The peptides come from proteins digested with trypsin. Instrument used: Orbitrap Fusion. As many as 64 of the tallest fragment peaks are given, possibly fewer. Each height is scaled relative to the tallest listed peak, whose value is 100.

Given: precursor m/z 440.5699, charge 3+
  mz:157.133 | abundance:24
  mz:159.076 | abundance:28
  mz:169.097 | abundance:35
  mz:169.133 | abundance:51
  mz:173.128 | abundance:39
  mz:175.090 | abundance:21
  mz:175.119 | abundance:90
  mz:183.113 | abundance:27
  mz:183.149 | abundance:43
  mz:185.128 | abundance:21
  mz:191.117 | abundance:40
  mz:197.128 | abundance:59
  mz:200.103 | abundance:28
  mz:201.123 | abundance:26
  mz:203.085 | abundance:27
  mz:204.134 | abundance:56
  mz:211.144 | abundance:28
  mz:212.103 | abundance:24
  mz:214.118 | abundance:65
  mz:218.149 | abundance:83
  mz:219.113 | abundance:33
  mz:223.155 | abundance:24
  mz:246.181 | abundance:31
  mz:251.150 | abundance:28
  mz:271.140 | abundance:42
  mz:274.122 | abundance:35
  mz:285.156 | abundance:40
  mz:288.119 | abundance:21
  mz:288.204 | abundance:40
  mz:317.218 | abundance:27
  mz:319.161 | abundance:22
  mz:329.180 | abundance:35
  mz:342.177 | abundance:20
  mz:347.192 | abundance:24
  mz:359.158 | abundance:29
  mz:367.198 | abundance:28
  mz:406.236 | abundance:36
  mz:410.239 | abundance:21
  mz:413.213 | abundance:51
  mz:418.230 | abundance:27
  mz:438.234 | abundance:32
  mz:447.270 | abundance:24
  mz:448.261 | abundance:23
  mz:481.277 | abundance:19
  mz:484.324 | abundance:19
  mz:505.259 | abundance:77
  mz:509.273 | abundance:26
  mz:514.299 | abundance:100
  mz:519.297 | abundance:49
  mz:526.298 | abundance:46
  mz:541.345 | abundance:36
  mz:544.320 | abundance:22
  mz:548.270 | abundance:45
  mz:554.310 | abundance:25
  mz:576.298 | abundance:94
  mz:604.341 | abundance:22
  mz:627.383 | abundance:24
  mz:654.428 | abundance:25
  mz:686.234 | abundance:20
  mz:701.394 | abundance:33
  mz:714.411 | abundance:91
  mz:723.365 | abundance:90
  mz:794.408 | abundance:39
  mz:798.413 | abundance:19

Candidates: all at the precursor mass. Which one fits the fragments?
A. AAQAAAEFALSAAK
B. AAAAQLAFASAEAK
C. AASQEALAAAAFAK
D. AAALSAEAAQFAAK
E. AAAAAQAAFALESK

B, namely AAAAQLAFASAEAK. Ion types: b and y; matched: 4 for A, 11 for B, 2 for C, 2 for D and 2 for E.

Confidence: very high, 99%
Assignments: 218.15: y2; 347.19: y3; 418.23: y4; 505.26: y5; 576.30: y6; 723.37: y7; 794.41: y8; 214.12: b3; 285.16: b4; 413.21: b5; 526.30: b6; 201.12: y2-NH3; 329.18: y3-H2O; 509.27: b6-NH3; 798.41: b9-NH3; 271.14: AAQ internal; 288.12: SAE internal; 342.18: AAAQ internal; 359.16: ASAE internal